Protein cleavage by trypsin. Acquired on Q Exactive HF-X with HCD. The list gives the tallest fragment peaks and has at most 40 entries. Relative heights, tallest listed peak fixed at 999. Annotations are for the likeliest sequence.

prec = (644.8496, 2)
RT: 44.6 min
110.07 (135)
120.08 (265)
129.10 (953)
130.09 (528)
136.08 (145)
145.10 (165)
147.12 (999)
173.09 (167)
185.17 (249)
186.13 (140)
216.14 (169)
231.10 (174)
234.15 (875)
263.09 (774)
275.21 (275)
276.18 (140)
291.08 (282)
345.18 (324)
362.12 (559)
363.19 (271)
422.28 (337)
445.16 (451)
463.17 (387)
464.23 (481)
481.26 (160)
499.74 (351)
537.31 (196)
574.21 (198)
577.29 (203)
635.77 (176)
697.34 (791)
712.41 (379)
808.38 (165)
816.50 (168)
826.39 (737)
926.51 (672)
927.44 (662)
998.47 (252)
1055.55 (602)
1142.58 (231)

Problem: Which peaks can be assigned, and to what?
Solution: 147.12: y1 +K | 234.15: y2 +S | 363.19: y3 +E | 577.29: y5 +VD | 481.26: y8^2 +RLD | 712.41: b6 | 926.51: b8 +VD | 1055.55: b9 +E | 1142.58: b10 +S | 129.10: y1-18 | 130.09: y1-17 | 216.14: y2-18 | 345.18: y3-18 | 185.17: a2

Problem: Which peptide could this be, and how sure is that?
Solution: {"VIDRLDVDESK": 0.99}

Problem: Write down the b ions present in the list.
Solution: b6, b8, b9 and b10.

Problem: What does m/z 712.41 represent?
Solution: Peak at m/z 712.41, assigned b6: the first 6 residues (VIDRLD), charge 1+.

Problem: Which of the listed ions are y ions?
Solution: y1, y2, y3, y5 and y8.

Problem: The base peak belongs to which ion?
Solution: m/z 147.12 represents y1, namely the last residue (K), charge 1+.